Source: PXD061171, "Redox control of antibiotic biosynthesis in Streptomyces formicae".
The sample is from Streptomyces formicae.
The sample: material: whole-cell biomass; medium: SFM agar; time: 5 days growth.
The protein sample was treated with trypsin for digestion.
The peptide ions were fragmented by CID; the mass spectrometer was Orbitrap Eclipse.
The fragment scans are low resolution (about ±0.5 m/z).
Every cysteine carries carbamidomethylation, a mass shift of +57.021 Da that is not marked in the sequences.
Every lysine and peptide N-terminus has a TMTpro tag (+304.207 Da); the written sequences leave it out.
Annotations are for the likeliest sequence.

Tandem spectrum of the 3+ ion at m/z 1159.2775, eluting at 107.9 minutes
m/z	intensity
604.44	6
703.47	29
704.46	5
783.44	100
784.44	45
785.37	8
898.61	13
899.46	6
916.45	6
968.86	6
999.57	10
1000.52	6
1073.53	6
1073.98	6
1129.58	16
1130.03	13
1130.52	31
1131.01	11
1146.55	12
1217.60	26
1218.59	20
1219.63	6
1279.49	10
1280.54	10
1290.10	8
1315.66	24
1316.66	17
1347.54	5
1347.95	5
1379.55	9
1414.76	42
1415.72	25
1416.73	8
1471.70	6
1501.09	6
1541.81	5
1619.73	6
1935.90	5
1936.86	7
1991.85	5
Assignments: y7 (783.44) | y8 +D (898.61) | y9 +T (999.57) | y10 +F (1146.55) | y11 +A (1217.60) | b3 +GLE (604.44) | b4 +V (703.47) | b8 (1129.58) | b10 +SV (1315.66) | b11 +V (1414.76) | b12 +G (1471.70) | b16 (1935.90) | b18^2 +PL (1073.98) | b19^2 +I (1130.03) | b22^2 +AFT (1290.10) | b4 isotope (704.46) | y7 isotope (784.44) | y8 isotope (899.46) | y9 isotope (1000.52) | y11 isotope (1218.59) | b10 isotope (1316.66) | b11 isotope (1415.72) | b16 isotope (1936.86)
Assignment: GLEVPDDVSVVGFDDSPLIAFTDPPLTTVR [90%]
Mods: only the fixed ones | Chemical formula: C151[13C]7H248N34[15N]2O51 | Precursor error: +0.3 ppm | Intensity explained: 76% | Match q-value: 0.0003 | Precursor neutral mass: 3474.811 Da | Order not shown by the fragments: G1-E3, P5-V8, S9-V10, F13-S16, P17-L18, P24-R30